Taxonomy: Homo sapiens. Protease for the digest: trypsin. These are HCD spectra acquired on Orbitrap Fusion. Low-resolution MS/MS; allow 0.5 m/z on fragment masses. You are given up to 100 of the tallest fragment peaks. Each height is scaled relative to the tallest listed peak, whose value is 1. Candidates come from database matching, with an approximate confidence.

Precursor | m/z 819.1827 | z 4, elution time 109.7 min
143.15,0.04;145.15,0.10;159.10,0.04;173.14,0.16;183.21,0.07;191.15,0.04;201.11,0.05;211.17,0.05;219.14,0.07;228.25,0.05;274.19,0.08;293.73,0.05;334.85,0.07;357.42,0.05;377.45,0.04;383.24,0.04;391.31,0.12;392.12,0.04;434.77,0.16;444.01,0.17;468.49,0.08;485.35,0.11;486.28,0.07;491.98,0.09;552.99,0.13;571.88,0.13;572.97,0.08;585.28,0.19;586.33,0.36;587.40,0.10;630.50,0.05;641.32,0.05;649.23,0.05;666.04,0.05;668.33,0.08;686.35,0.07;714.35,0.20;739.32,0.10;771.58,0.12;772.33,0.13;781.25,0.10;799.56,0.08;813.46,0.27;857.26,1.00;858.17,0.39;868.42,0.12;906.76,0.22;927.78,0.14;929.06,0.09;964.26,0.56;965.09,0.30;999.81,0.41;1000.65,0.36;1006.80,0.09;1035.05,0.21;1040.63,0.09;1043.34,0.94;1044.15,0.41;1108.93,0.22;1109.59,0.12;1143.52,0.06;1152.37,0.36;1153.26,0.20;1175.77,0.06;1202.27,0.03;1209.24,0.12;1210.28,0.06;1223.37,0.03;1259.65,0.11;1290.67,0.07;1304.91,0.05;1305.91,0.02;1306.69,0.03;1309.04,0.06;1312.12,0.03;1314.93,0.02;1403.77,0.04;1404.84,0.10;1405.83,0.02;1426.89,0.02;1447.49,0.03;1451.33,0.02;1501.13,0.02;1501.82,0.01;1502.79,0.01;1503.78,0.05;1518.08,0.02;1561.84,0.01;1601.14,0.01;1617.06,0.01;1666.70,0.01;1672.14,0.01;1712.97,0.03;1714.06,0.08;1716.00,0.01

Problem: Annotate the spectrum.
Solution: 585.28 (y5) | 771.58 (y7 +AD) | 1175.77 (y10 +YKI) | 1403.77 (y12 +VE) | 1502.79 (y13 +V) | 1712.97 (y15 +PL) | 857.26 (y15^2) | 571.88 (y15^3) | 964.26 (y17^2 +DV) | 999.81 (y18^2 +A) | 1043.34 (y19^2 +S) | 1108.93 (y20^2 +M) | 1152.37 (y21^2 +S) | 1309.04 (y24^2 +VTL) | 173.14 (b2 +AT) | 383.24 (b4 +PL) | 1561.84 (b16) | 781.25 (b16^2) | 739.32 (b8-H2O) | 1040.63 (b11-H2O) | 772.33 (b16-H2O^2) | 145.15 (a2) | 906.76 (y16^2 or y25^3) | 1259.65 (y23^2 or b13-NH3)

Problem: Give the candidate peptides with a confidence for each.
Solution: ATPLSSTVTLSMSADVPLVVEYKIADMGHLK 99%

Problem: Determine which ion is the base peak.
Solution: The peak at m/z 857.26 is y15^2: the last 15 residues (PLVVEYKIADMGHLK), charge 2+.

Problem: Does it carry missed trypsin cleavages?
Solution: After K23; 1 in total.

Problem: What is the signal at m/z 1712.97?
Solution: The peak at m/z 1712.97 is assigned to y15, which represents the last 15 residues (PLVVEYKIADMGHLK), charge 1+.